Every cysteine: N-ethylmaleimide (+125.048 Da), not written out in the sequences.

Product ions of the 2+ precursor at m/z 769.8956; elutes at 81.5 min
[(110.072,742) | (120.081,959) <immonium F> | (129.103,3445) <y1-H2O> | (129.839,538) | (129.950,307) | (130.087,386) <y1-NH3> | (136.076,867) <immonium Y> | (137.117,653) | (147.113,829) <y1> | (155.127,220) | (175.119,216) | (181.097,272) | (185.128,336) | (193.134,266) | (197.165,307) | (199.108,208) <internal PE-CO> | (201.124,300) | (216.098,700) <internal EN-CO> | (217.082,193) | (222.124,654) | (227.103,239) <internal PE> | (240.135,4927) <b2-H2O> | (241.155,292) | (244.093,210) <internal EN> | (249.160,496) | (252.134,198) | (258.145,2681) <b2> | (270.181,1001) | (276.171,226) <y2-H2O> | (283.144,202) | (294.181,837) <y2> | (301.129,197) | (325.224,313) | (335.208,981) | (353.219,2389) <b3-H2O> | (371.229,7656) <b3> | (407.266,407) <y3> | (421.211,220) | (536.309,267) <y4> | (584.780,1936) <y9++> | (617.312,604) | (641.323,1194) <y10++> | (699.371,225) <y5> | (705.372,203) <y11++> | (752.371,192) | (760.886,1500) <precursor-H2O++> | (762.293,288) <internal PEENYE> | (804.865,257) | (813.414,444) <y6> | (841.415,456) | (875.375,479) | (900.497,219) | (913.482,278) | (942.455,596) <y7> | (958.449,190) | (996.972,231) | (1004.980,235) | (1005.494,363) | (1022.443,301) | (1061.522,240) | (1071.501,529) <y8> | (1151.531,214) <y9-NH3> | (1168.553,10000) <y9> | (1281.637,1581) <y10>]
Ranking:
1. EKLPEENYELFK	99%
Modifications: none
Monoisotopic mass: 1537.7664 Da
Precursor mass error: +6.6 ppm
Bond coverage: 11 of 11
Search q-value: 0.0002
Protein: Rho GTPase-activating protein 68F (RhoGAP68F, Q9VTU3)
Protein's organism: Drosophila melanogaster
Neutral mass: 1537.777 Da
Order not shown by the fragments: none

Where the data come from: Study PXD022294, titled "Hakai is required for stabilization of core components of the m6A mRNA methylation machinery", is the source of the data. Biological source: Drosophila melanogaster. Recorded for this sample: strain: S2R+; material: cells; silac mix: Hakai knockdown (heavy) vs lacZ control knockdown (light), forward. Digested with trypsin. For these measurements the instrument was Q Exactive Plus and fragmentation was done by HCD.